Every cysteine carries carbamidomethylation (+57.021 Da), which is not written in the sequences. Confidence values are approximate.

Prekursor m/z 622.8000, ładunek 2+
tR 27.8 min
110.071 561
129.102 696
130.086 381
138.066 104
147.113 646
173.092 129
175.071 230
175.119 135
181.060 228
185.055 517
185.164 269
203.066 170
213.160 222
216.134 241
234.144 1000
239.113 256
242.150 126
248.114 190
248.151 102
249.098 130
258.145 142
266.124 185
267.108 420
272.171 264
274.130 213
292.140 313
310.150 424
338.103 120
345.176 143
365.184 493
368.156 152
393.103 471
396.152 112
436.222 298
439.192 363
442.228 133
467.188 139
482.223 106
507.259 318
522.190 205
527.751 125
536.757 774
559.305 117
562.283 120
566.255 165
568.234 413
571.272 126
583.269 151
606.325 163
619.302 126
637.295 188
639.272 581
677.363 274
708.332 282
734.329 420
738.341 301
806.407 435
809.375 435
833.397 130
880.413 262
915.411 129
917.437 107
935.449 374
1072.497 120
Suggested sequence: ATHEEAVAAMSK (very high)
Formula: C51H85N15O19S; Monoisotopic mass: 1243.5867 Da; Protein match: Heterogeneous nuclear ribonucleoprotein F (HNRNPF, P52597); Organism: Homo sapiens
Fragment matches: 110.071: imm. H | 129.102: y1-18 | 130.086: y1-17 | 147.113: y1 | 173.092: b2 | 216.134: y2-18 | 234.144: y2 | 239.113: internal-TH | 242.150: internal-AVA | 249.098: internal-HE-18 | 267.108: internal-HE | 292.140: b3-18 | 310.150: b3 | 365.184: y3 | 368.156: internal-THE | 396.152: internal-HEE | 436.222: y4 | 439.192: b4 | 467.188: internal-HEEA | 507.259: y5 | 527.751: y10-18^2+ | 536.757: y10^2+ | 568.234: b5 | 606.325: y6 | 639.272: b6 | 677.363: y7 | 738.341: b7 | 806.407: y8 | 809.375: b8 | 880.413: b9 | 917.437: y9-18 | 935.449: y9 | 1072.497: y10

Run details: organism=Homo sapiens. Experimental condition: clinical group: histologically normal; time: adult; material: gallbladder; extract: basic reversed-phase peptide fractionation; method: basic reversed-phase fractionation, LTQ Orbitrap Elite; fraction: 06. Fragmentation | HCD.